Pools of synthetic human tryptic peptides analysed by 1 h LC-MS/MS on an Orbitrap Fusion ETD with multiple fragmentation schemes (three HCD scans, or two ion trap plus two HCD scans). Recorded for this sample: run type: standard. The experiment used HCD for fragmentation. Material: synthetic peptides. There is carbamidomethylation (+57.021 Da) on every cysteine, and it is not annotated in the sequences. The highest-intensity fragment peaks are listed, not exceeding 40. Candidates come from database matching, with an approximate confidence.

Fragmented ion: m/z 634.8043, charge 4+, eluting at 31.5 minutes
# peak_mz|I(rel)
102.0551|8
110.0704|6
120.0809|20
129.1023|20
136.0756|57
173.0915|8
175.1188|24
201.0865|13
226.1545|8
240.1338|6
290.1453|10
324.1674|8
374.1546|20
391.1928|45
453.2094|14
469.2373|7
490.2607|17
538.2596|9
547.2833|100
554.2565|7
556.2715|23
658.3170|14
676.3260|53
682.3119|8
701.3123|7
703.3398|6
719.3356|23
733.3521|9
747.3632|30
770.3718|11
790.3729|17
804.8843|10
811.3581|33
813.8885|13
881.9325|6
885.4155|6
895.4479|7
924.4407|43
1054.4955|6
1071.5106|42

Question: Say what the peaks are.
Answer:
* 175.1188 = y1
* 290.1453 = y2
* 391.1928 = y3
* 490.2607 = y4
* 547.2833 = y5
* 676.3260 = y6
* 747.3632 = y7
* 733.3521 = y13 2+
* 538.2596 = y14 3+
* 324.1674 = b3
* 453.2094 = b4
* 554.2565 = b5
* 682.3119 = b6
* 811.3581 = b7
* 924.4407 = b8
* 1071.5106 = b9
* 770.3718 = b13 2+
* 813.8885 = b14 2+
* 658.3170 = y6-H2O
* 804.8843 = b14-H2O 2+
* 173.0915 = internal-AE-CO
* 201.0865 = internal-AE
* 226.1545 = internal-PK
* 469.2373 = internal-PKQD
* 556.2715 = internal-PKQDS
* 719.3356 = internal-PKQDSY
* 102.0551 = imm E
* 110.0704 = imm H
* 120.0809 = imm F
* 136.0756 = imm Y

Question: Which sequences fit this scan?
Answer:
  SVHETQELFPKQDSYAEGVTDR - confident